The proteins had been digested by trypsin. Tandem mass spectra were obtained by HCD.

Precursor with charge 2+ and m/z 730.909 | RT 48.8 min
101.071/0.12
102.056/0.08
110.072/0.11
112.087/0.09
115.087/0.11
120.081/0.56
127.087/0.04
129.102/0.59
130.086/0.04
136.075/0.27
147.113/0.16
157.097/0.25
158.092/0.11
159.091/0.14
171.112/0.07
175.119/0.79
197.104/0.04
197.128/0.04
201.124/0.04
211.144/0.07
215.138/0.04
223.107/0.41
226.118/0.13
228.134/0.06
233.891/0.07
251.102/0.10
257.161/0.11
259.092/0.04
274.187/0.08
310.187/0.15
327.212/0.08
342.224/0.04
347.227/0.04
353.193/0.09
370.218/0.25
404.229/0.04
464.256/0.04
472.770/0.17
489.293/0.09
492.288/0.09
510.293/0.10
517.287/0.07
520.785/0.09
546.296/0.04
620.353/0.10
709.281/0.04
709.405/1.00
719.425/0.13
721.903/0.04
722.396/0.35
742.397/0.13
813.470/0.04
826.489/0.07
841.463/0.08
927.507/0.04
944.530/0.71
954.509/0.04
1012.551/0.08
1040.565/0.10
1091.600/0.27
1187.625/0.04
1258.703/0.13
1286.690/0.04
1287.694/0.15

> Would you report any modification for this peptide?
Yes, as follows: carbamylation on the N-terminus.

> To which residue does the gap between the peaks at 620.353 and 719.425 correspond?
Observed 99.072, residue mass 99.068, matched to valine (V).

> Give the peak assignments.
y1 +R at 175.119, y2 +V at 274.187, y4 +AF at 492.288, y5 +Q at 620.353, y6 +V at 719.425, y8 +PQ at 944.530, y8++ at 472.770, y9 +F at 1091.600, y9++ at 546.296, b1 +(+43.01)-L at 157.097, b3 +GR at 370.218, b4 +F at 517.287, b6 +PQ at 742.397, b7 +V at 841.463, b9 +QA at 1040.565, b9++ at 520.785, b10 +F at 1187.625, b11 +V at 1286.690, y1-NH3 at 158.092, y2-NH3 at 257.161, y3-NH3 at 404.229, y8-NH3 at 927.507, y8-NH3++ at 464.256, y11-NH3 at 1287.694, b3-NH3 at 353.193, a1 at 129.102, a3 at 342.224, a4 at 489.293, a7 at 813.470, a11 at 1258.703, parent-H2O++ at 721.903, parent-NH3++ at 722.396, int. PQ at 226.118, int. QV at 228.134, imm(Q) at 101.071, imm(R-NH3) at 112.087, imm(F) at 120.081

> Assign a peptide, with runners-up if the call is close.
(+43.01)-LGRFPQVQAFVR
P(correct): 99%

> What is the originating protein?
Selenoprotein F (SELENOF, O60613), residues 98 to 109.

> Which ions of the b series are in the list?
b1, b3, b4, b6, b7, b9, b10 and b11.

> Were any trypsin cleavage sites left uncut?
Missed after R3; count 1.